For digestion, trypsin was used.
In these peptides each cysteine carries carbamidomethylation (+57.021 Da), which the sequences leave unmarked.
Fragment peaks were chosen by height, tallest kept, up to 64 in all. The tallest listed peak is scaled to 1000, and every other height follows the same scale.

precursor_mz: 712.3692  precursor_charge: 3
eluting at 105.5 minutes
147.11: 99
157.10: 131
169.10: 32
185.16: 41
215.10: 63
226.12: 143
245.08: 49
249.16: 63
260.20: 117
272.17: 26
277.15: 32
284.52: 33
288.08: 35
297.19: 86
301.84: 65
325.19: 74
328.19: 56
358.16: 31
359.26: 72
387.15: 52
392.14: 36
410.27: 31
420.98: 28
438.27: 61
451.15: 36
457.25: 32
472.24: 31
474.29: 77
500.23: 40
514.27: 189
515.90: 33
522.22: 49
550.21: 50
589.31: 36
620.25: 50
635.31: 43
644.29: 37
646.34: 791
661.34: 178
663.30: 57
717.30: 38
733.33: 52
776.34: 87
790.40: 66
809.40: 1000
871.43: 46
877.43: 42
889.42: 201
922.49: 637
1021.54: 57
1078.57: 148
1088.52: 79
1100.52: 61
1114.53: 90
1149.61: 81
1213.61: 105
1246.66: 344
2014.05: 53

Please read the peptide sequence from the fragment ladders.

With a charge of 3+, the precursor at m/z 712.3692 amounts to 2134.086 Da as a neutral molecule.

y-ion ladder, read starting at the C-terminus, from H2O plus a proton (19.018):
y1 147.11: +128.09 = K
y2 260.20: +113.09 = L/I
y3 359.26: +99.06 = V
y4 474.29: +115.03 = D
y5 589.31: +115.02 = D
y6 646.34: +57.03 = G
y7 809.40: +163.06 = Y
y8 922.49: +113.09 = L/I
y9 1021.54: +99.05 = V
y10 1078.57: +57.03 = G
y11 1149.61: +71.04 = A
y12 1246.66: +97.05 = P
The gap from the last y ion to the whole peptide (MH+) is 888.43, which corresponds to an unread stretch

b series read N-terminus first; origin at a proton (1.007):
b? 157.10: +156.09 = a mass that would fit R, or G + V
b? 776.34: +619.24 = an unread stretch
b? 889.42: +113.08 = L/I
b? 1114.53: +225.11 = a mass that would fit P + Q
b? 1213.61: +99.08 = V

These steps get as far as <156.09><619.24>LPAGVLYGDDVLK, leaving the gaps open. Read L as L or I.

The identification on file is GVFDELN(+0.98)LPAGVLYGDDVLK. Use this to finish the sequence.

- GV: calculated 156.090, observed 156.09
- FDELN(+0.98): calculated 619.249, observed 619.24
Peptide mass: 2134.083 Da (calculated).

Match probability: 90%
What each peak is: y1 147.11, y2 260.20, y3 359.26, y4 474.29, y5 589.31, y6 646.34, y7 809.40, y8 922.49, y9 1021.54, y10 1078.57, y11 1149.61, y12 1246.66, b2 157.10, b7 776.34, b8 889.42, b11 1114.53, b12 1213.61, b8-18 871.43, internal PA 169.10, internal DV 215.10, internal PAG 226.12, internal DE 245.08, internal LY-28 249.16, internal LY 277.15, internal PAGV 325.19, internal DEL 358.16, internal GDDV 387.15, internal FDE 392.14, internal PAGVL 438.27